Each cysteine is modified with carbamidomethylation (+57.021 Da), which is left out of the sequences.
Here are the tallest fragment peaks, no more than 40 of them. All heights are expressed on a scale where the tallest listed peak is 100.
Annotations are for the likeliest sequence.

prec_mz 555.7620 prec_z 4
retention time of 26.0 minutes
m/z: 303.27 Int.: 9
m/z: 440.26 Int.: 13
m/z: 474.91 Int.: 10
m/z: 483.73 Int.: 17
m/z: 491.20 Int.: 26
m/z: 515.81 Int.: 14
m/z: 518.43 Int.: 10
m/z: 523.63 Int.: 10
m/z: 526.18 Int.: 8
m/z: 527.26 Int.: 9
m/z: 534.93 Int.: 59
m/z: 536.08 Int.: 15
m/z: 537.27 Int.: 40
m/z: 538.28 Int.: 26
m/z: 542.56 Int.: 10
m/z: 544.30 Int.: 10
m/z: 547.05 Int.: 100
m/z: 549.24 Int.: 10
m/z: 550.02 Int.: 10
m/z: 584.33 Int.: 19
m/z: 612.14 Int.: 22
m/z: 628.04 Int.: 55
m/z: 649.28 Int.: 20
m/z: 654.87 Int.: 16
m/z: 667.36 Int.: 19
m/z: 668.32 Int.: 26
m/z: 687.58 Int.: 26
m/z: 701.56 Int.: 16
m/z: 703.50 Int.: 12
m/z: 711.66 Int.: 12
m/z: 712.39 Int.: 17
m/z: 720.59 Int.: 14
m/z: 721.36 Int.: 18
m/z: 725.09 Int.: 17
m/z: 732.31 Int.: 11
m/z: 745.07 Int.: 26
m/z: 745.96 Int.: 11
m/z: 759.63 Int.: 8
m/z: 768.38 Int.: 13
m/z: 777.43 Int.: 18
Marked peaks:
303.27	y2
440.26	y3
483.73	b8++
527.26	b9++
534.93	y9++
537.27	y4-NH3
547.05	b4
584.33	y10++
628.04	y11++
667.36	y5
701.56	y12++
732.31	b6
745.07	y13++
777.43	b14++
Peptide call: CPECGKSFSVSSNLINHQR (firm)
PTMs: only the fixed ones
Formula: C91H146N30O31S2
Calculated monoisotopic mass: 2219.0212 Da
Mass error: -1.0 ppm
Intensity explained: 51%
Measured neutral mass: 2219.019 Da
Order not fixed by the main ion series: C1-C4, G5-K6, S11-L14, I15-N16, Q18-R19

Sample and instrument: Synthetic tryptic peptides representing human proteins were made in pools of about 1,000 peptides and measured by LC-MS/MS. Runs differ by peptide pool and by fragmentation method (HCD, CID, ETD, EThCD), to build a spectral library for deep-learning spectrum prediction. Setup: Orbitrap Fusion ETD, CID. Expect fragment mass errors of up to 0.5 m/z. The sample consists of synthetic peptides.